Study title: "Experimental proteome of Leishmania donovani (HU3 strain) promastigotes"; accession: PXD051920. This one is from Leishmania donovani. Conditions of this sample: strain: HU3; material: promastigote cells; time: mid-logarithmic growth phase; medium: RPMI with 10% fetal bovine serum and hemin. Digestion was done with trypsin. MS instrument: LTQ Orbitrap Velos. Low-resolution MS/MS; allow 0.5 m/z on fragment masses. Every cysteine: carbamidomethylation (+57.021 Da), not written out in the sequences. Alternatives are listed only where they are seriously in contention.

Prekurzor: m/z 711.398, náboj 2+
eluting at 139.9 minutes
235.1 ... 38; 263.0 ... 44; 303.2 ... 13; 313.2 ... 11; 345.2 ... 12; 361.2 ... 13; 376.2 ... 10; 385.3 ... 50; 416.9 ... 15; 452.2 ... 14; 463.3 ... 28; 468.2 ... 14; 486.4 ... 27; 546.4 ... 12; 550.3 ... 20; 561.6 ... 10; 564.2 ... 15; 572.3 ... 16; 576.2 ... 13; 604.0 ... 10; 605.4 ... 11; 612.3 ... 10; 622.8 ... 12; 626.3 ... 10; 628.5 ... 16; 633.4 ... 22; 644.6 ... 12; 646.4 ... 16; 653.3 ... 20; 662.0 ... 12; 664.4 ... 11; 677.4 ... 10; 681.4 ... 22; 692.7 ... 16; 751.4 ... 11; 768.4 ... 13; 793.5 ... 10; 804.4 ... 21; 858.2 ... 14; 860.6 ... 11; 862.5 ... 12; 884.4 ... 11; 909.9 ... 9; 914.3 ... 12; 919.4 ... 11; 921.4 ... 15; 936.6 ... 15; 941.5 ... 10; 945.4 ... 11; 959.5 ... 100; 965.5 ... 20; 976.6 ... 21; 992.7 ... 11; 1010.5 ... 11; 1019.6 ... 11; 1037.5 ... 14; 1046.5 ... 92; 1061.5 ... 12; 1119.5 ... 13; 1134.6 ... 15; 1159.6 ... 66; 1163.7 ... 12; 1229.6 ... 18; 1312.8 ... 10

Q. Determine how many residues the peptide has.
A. 12 residues in total.

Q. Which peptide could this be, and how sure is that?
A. {"VYISPTQFTPLR": "confident, 99%"}

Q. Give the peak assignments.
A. y8 (959.5); y9 (1046.5); y10 (1159.6); y3 (385.3); b2 (263.0); a2 (235.1); b4 (463.3); y4 (486.4); y5 (633.4); b11-H2O (1229.6); b8 (936.6); b10 (1134.6); b9 (1037.5); y7 (862.5); y11²⁺ (662.0); b9-H2O (1019.6); b8-NH3 (919.4); b3 (376.2); y8-H2O (941.5)

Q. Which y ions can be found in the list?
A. y3, y4, y5, y7, y8, y9, y10 and y11.

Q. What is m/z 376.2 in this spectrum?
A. That's b3 at m/z 376.2, in other words the first 3 residues (VYI), charge 1+.

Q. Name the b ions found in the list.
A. b2, b3, b4, b8, b9 and b10.